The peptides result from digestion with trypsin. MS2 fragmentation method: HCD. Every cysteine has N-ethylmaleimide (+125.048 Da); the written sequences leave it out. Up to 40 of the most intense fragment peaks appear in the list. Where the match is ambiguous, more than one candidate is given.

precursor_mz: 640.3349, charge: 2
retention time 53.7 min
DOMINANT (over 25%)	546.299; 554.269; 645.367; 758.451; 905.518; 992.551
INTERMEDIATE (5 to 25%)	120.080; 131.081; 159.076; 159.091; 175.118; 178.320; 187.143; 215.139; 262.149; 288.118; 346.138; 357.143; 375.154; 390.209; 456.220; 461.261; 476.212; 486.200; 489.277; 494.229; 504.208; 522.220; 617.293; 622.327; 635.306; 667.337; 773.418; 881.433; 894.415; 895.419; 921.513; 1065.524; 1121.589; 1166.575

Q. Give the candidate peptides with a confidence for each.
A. SAESFIVGVQSR
Confidence: high, 99%

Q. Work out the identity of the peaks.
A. 175.118 is y1 +R, 262.149 is y2 +S, 390.209 is y3 +Q, 489.277 is y4 +V, 546.299 is y5 +G, 645.367 is y6 +V, 758.451 is y7 +I, 905.518 is y8 +F, 992.551 is y9 +S, 1121.589 is y10 +E, 159.076 is b2 +SA, 288.118 is b3 +E, 375.154 is b4 +S, 522.220 is b5 +F, 635.306 is b6 +I, 357.143 is b4-H2O, 504.208 is b5-H2O, 617.293 is b6-H2O, 131.081 is a2, 120.080 is immonium F

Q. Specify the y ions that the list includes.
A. y1, y2, y3, y4, y5, y6, y7, y8, y9 and y10.